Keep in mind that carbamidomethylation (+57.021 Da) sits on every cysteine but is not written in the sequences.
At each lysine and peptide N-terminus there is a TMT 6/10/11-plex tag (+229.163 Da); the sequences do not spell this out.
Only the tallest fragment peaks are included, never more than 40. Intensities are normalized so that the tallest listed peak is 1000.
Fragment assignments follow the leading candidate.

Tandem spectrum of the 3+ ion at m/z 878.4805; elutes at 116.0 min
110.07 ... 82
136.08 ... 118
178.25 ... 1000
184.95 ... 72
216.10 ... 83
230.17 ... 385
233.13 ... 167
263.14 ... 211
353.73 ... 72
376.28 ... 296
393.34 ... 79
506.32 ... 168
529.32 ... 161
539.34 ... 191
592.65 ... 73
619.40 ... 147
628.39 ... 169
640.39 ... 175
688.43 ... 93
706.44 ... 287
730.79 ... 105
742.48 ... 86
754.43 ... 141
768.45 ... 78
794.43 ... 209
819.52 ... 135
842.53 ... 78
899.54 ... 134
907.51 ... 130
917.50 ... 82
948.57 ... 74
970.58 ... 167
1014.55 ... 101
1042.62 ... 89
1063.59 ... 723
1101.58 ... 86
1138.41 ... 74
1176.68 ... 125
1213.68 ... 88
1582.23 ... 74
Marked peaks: [(376.28, "y1 +K"), (539.34, "y2 +Y"), (640.39, "y3 +T"), (754.43, "y4 +N"), (917.50, "y5 +Y"), (1014.55, "y6 +P"), (1101.58, "y7 +S"), (506.32, "b2 +YI"), (619.40, "b3 +L"), (706.44, "b4 +S"), (819.52, "b5 +L"), (948.57, "b6 +E"), (1063.59, "b7 +D"), (1176.68, "b8 +I"), (688.43, "b4-H2O"), (216.10, "internal-NT"), (136.08, "immonium Y"), (230.17, "intact tag")]
Peptide matches:
  YILSLEDIQVESPYNTYK [very strong]
Modifications: only the fixed ones
Formula: C116[13C]8H191N23[15N]2O37
Calculated monoisotopic mass: 2632.4042 Da
Cleavages seen: 14 of 17
From protein: Endolytic murein transglycosylase (mltG, B8FQB6)
Protein positions: 267-284
Organism: Desulfitobacterium hafniense
Precursor neutral mass: 2632.420 Da
Order taken from the database: Y1-I2, Q9-E11

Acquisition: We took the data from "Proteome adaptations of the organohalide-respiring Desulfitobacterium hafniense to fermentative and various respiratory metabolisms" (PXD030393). Source organism: Desulfitobacterium hafniense DCB-2. The sample: strain: DCB-2; material: cells; extract: OFF-Gel peptide fraction; fraction: 01. The proteins were cleaved with trypsin. Peptides were fragmented with HCD and the spectra were recorded on Orbitrap Fusion Lumos.